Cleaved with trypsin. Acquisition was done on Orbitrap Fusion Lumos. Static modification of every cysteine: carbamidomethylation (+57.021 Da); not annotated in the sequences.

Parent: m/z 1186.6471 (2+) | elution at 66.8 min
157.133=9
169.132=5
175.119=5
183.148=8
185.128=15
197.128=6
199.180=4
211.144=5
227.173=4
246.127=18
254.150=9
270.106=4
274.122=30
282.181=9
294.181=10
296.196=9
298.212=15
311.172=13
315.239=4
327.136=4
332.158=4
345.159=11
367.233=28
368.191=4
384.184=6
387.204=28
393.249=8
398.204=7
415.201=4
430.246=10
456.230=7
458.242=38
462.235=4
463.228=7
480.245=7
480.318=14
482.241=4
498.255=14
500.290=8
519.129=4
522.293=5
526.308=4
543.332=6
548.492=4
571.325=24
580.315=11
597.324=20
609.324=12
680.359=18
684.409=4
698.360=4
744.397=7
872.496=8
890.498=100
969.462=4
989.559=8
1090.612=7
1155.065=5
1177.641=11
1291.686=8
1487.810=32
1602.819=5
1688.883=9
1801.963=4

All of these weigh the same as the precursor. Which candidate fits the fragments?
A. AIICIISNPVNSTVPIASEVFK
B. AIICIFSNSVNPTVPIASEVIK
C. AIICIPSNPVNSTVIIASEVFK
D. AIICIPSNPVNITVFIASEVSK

Option A, AIICIISNPVNSTVPIASEVFK. Matched b and y ion counts: 18 for A, 5 for B, 10 for C and 5 for D.

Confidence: 0.99
Annotation: [(890.498, "y8"), (458.242, "b4"), (1487.810, "y14"), (274.122, "internal IC"), (387.204, "internal IIC"), (571.325, "b5"), (597.324, "internal PIASEV"), (246.127, "internal IC-CO"), (680.359, "y6"), (185.128, "b2"), (298.212, "b3"), (498.255, "internal PIASE"), (311.172, "internal NPV"), (609.324, "y5"), (1177.641, "y11"), (580.315, "y11-H2O²⁺"), (294.181, "y2"), (430.246, "a4"), (282.181, "internal PIA"), (1688.883, "y16"), (157.133, "a2"), (989.559, "y9"), (183.148, "internal PI-CO"), (500.290, "internal IICI"), (1291.686, "y12"), (393.249, "y3"), (1090.612, "y10"), (398.204, "internal SNPV"), (543.332, "a5"), (197.128, "internal PV"), (522.293, "y4"), (211.144, "internal PI"), (169.132, "internal PV-CO"), (227.173, "internal II"), (1801.963, "y17"), (199.180, "internal II-CO"), (684.409, "b6")]